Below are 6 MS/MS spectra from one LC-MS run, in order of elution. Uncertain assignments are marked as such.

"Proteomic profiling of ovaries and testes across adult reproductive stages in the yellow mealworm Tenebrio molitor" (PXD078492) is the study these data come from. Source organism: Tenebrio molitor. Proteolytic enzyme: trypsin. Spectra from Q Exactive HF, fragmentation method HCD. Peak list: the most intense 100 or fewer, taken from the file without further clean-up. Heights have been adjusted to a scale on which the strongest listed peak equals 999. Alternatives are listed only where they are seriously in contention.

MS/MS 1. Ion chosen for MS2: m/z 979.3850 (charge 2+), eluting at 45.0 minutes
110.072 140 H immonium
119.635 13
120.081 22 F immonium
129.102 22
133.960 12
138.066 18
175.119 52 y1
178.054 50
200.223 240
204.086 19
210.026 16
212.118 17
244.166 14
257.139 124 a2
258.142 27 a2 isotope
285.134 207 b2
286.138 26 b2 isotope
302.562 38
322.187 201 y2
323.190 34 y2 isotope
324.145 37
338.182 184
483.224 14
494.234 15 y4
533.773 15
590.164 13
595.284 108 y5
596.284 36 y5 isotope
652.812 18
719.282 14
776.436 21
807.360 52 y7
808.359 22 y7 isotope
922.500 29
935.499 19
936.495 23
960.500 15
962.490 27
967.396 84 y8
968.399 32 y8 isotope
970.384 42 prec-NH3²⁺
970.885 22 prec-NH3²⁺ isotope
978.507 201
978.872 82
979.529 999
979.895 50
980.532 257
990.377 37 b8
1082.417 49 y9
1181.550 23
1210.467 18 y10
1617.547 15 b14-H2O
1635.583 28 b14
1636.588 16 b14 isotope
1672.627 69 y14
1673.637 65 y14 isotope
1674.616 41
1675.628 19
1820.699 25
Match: HFSC(cam)NTQDC(cam)PDTGDFR picked at isotope +1
Est. probability: 0.99
Alternatives: none
Formula: C79H113N25O30S2
Calculated monoisotopic mass: 1955.7527 Da
Taxon: Tenebrio molitor

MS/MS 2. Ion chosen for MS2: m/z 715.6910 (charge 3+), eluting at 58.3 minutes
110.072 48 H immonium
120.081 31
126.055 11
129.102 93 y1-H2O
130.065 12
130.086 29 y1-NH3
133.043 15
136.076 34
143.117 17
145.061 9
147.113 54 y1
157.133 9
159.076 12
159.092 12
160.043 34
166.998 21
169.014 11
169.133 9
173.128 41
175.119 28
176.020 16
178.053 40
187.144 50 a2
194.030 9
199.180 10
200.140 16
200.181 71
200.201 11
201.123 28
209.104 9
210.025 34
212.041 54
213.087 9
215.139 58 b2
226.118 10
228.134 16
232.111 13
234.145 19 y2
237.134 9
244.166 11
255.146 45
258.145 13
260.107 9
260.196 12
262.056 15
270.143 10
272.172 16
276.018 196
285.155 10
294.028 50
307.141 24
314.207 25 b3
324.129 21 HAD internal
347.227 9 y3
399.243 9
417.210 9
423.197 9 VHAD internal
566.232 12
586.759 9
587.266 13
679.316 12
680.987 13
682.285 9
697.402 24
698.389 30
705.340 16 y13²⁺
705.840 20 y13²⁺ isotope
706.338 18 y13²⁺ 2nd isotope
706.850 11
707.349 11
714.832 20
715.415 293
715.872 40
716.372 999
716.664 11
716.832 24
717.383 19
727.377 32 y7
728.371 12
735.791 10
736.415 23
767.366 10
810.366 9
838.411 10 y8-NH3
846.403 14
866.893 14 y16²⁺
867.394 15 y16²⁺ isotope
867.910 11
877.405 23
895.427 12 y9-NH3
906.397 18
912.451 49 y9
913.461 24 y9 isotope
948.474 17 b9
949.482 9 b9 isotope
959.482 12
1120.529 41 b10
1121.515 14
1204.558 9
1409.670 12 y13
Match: TLVVHADPDD(cam)LGQGGHELSK
Est. probability: 0.55
Alternatives: TLVVHADPD(cam)DLGQGGHELSK (0.10); TLVVHADPDDLGQGGH(cam)ELSK (0.05)
The fragments leave the site open.

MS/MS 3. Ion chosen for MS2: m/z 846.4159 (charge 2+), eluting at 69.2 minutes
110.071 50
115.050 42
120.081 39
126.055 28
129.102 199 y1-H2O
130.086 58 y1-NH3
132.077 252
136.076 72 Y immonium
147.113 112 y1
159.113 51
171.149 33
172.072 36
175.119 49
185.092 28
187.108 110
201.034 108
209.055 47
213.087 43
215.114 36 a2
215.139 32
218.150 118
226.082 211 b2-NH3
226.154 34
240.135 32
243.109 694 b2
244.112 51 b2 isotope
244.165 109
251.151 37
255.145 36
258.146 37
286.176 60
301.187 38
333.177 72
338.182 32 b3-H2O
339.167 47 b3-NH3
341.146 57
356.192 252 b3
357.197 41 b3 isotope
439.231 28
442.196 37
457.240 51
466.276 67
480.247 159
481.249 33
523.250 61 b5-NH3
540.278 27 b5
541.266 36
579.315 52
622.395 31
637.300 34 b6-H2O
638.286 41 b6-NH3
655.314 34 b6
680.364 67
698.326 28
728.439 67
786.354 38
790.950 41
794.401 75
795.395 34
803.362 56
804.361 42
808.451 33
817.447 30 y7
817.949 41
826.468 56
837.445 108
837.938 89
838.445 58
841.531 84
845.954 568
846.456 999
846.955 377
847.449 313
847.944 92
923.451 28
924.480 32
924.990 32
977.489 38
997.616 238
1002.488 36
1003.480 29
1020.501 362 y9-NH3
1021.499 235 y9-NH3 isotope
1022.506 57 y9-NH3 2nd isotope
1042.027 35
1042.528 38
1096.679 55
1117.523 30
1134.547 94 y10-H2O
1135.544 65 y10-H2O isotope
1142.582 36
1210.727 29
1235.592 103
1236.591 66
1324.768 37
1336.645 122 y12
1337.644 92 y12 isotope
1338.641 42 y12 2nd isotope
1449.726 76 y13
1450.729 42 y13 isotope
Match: QNLPSDYGGE(cam)LQSVK
Est. probability: 0.35
Alternatives: none

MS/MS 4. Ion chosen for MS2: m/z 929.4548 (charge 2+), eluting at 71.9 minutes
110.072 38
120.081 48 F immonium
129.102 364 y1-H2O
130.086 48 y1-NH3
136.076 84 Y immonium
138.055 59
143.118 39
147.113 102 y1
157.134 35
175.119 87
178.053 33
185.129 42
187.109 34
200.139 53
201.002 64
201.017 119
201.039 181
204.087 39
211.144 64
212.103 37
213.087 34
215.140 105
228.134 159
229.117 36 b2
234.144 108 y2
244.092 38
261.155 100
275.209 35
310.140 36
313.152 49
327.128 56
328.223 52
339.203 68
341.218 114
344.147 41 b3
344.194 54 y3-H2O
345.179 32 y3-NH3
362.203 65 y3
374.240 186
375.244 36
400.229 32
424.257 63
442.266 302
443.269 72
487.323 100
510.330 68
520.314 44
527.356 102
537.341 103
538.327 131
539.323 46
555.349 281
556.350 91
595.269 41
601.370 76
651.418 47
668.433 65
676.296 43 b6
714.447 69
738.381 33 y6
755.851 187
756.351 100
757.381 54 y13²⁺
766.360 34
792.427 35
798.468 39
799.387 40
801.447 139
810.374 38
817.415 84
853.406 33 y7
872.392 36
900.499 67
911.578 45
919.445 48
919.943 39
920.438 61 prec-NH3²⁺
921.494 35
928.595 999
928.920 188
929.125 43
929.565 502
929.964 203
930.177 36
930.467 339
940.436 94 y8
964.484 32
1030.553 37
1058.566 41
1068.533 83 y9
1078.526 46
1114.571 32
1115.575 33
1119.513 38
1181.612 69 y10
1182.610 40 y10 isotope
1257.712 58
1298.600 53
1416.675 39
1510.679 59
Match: LDDANFLKSDYNVQSK picked at isotope +1
Est. probability: 0.99
Alternatives: none
Formula: C81H125N21O29
Calculated monoisotopic mass: 1855.8952 Da
Taxon: Tenebrio molitor

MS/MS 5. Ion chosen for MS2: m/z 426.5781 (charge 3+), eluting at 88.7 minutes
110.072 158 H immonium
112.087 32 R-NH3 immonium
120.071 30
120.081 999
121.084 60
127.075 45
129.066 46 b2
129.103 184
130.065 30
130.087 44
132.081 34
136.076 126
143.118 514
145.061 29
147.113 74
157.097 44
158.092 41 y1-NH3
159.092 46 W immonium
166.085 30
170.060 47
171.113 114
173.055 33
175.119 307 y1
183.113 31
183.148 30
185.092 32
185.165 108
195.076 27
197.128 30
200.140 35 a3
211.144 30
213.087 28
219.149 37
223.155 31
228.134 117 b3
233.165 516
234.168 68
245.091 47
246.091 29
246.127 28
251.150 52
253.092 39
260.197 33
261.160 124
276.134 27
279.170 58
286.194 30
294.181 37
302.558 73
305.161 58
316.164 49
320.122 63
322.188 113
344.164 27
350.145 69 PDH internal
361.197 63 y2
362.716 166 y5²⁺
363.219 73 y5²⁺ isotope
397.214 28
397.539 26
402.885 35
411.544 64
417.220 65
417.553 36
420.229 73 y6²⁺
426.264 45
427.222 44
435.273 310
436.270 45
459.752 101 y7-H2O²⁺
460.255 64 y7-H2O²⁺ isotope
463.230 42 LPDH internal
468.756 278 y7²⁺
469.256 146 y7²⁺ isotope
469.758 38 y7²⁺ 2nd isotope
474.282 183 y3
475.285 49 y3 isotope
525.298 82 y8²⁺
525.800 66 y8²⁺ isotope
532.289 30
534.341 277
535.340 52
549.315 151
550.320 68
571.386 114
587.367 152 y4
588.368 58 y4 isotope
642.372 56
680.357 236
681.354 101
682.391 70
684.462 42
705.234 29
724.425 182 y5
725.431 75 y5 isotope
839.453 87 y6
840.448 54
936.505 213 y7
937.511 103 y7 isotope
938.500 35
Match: AGVLPDHILWR picked at isotope +1
Est. probability: 0.99
Alternatives: none
Formula: C60H93N17O14
Calculated monoisotopic mass: 1275.7088 Da
Taxon: Tenebrio molitor

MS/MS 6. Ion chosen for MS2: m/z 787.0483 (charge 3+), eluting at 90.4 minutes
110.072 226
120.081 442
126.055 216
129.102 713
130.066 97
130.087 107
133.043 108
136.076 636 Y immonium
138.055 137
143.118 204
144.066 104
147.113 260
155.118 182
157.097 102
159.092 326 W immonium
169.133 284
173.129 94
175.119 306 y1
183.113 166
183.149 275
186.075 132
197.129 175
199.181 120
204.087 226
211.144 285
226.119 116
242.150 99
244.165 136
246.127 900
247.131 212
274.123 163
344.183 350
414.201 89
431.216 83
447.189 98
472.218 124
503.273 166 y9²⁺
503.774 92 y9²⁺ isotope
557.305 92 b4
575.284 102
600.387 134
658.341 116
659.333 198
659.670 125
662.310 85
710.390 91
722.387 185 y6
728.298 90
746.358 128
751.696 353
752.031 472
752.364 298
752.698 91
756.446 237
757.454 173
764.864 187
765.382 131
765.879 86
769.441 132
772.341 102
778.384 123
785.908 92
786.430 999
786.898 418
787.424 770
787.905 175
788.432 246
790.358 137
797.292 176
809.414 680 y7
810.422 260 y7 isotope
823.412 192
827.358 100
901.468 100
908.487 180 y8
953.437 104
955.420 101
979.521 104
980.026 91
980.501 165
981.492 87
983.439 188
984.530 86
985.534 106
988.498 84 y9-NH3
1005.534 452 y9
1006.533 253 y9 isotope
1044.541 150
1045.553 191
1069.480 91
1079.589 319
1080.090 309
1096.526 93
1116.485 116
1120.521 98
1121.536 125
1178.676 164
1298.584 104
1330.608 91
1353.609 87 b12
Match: LKWEPPEDDGGEPVSGYVVER picked at isotope +1
Est. probability: 0.90
Alternatives: none
Formula: C105H156N26O36
Calculated monoisotopic mass: 2357.1176 Da
Taxon: Tenebrio molitor